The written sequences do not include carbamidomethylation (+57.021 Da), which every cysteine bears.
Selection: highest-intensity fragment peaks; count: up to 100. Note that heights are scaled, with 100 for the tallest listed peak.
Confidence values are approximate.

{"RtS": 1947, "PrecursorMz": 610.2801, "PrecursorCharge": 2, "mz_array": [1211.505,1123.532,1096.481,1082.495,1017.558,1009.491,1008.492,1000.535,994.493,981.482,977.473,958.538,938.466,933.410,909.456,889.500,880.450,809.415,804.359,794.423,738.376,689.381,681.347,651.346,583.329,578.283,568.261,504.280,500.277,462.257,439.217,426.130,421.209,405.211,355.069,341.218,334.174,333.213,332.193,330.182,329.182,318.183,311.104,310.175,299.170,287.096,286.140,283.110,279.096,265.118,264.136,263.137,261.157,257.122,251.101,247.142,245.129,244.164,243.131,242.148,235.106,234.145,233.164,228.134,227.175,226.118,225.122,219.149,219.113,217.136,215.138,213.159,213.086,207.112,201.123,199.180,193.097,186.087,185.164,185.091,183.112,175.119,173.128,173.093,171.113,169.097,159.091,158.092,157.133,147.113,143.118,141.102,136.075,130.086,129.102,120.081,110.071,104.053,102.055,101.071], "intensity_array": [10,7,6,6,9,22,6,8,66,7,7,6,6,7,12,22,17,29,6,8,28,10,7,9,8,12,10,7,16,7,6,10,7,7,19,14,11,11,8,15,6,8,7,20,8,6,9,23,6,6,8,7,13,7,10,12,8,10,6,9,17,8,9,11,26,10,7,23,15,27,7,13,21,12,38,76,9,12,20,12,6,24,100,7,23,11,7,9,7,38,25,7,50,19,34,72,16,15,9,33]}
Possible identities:
#1 M(ox)YDLIEEYK - 90%
Mods: oxidation on M1; Molecular formula: C55H82N10O19S; Precursor error: -1.8 ppm; Cleavages seen: 7 of 8; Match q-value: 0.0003; Neutral mass: 1218.546 Da
Interpreted peaks: 102.055 is Imm-E, 104.053 is Imm-M, 129.102 is y1-H2O+, 130.086 is y1-NH3+, 136.075 is Imm-Y, 147.113 is y1+, 283.110 is a2+, 310.175 is y2+, 311.104 is b2+, 421.209 is y3-H2O+, 426.130 is b3+, 439.217 is y3+, 568.261 is y4+, 578.283 is precursor-CH4SO++, 681.347 is y5+, 794.423 is y6+, 909.456 is y7+
Probably co-isolated: IINAASFTVER, charge 2, m/z 610.84; its peaks: 175.119 is y1+, 227.175 is b2+, 341.218 is b3+, 504.280 is y4+, 651.346 is y5+, 738.376 is y6+, 809.415 is y7+, 880.450 is y8+, 994.493 is y9+

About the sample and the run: Species sampled: Arabidopsis thaliana. Conditions of this sample: material: anthers; time: flower stage 12-15; genotype: wild type; extract: anti-FLAG immunoprecipitation. Protein cleavage by trypsin. Fragmentation was carried out by HCD, with LTQ as the instrument.